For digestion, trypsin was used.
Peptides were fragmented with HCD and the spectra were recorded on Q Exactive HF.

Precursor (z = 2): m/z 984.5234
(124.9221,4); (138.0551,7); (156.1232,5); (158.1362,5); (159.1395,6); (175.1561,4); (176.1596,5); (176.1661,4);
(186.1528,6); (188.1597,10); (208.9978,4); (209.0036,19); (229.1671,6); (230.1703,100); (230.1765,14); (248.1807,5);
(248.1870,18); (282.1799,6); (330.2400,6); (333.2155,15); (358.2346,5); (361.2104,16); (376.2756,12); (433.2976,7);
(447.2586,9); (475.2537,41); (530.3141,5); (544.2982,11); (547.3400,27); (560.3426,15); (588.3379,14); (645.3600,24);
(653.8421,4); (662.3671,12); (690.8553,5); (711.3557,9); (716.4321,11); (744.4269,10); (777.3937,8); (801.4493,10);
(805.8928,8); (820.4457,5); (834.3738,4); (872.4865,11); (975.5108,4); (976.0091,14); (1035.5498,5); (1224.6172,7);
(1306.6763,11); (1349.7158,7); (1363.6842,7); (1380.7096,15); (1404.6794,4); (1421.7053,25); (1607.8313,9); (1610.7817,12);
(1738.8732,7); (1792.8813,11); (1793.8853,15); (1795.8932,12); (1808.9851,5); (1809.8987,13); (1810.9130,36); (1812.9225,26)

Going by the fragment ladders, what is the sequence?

Precursor (2+) at m/z 984.5234: neutral mass 1967.032 Da.

Take water plus a proton (19.018) as the start and read the y series from the C-terminus:
y1 376.2756: +357.2578 = K(+229.16)
y2 433.2976: +57.0220 = G
y3 547.3400: +114.0424 = N
y4 662.3671: +115.0271 = D
y5 777.3937: +115.0266 = D
y 1224.6172: +447.2235 = a gap, left open
y 1380.7096: +156.0924 = maybe R, or G + V; order not shown
y 1607.8313: +227.1217 = maybe A + R, or L/I + N, or Q + V; order not shown
Whole peptide (MH+) minus the last y ion: 360.21 = M with the terminal +229.16

Starting from a proton (1.007), the b series reads from the N-terminus:
b1 361.2104: +360.2031 = M with the terminal +229.16
b2 475.2537: +114.0433 = N
b3 588.3379: +113.0842 = L/I
b4 645.3600: +57.0221 = G
b5 744.4269: +99.0669 = V
b6 801.4493: +57.0224 = G
b7 872.4865: +71.0372 = A
b8 1035.5498: +163.0633 = Y
b10 1306.6763: +271.1265 = maybe D + R; order not shown
b11 1421.7053: +115.0290 = D
From the last b ion to the whole peptide (MH+ - H2O): 528.32 = a gap, left open

Across the two ladders, b 1035.5498 to the complement of y 777.3937: 156.10 = R

So the match is (+229.16)-MNLGVGAYRDDNGK(+229.16), and its mass works out to 1967.030 Da. Note that the steps do not separate L from I.

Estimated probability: 99%
Peak annotations: 230.17: tag ion; 333.22: a(1); 361.21: b(1); 376.28: y(1); 433.30: y(2); 447.26: a(2); 475.25: b(2); 530.31: y(3)-NH3; 547.34: y(3); 560.34: a(3); 588.34: b(3); 645.36: b(4); 653.84: b(10)^2; 662.37: y(4); 690.86: y(11)^2; 711.36: b(11)^2; 716.43: a(5); 744.43: b(5); 777.39: y(5); 801.45: b(6); 872.49: b(7); 975.51: precursor-H2O^2; 976.01: precursor-NH3^2; 1035.55: b(8); 1224.62: y(9); 1306.68: b(10); 1363.68: y(11)-NH3; 1380.71: y(11); 1404.68: b(11)-NH3; 1421.71: b(11); 1607.83: y(13)